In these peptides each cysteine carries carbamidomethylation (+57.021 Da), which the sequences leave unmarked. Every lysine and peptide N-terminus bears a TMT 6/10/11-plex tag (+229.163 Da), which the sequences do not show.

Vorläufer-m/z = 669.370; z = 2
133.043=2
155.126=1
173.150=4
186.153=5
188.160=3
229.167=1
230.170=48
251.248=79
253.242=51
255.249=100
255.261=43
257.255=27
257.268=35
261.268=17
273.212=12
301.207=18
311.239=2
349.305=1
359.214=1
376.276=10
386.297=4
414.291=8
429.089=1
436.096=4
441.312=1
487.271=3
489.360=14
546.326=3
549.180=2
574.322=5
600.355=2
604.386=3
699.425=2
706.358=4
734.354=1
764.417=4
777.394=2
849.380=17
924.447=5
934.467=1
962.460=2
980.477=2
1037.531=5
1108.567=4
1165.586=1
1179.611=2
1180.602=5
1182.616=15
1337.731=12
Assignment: ALCCDLK
Chance of being right: 0.99
Other contenders: none
Mods: only the fixed ones | Bonds covered: 6 of 6 | Protein: Paraoxonase (A0A3Q2CMZ6) | Organism: Cyprinodon variegatus | Stretches of unproven order: none
Fragment matches: {"133.043": "C(cam) immonium", "230.170": "whole tag", "273.212": "a1", "301.207": "b1", "376.276": "y1", "386.297": "a2", "414.291": "b2", "489.360": "y2", "546.326": "a3", "574.322": "b3", "604.386": "y3", "706.358": "a4", "734.354": "b4", "764.417": "y4", "849.380": "b5", "924.447": "y5", "934.467": "a6", "962.460": "b6", "1037.531": "y6", "1337.731": "prec"}

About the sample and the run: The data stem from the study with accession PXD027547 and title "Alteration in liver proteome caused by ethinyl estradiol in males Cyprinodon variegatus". The sample under study is from Cyprinodon variegatus. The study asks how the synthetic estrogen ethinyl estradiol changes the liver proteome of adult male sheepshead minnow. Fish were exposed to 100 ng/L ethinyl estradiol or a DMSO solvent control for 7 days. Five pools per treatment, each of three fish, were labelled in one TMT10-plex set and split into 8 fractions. Experimental condition: run type: fraction series; material: liver; sex: male; TMT mix: 5 ethinyl estradiol 100 ng/L pools and 5 solvent control (DMSO) pools; time: 7 days exposure. The protease here was trypsin. Note that the instrument was LTQ Orbitrap Elite.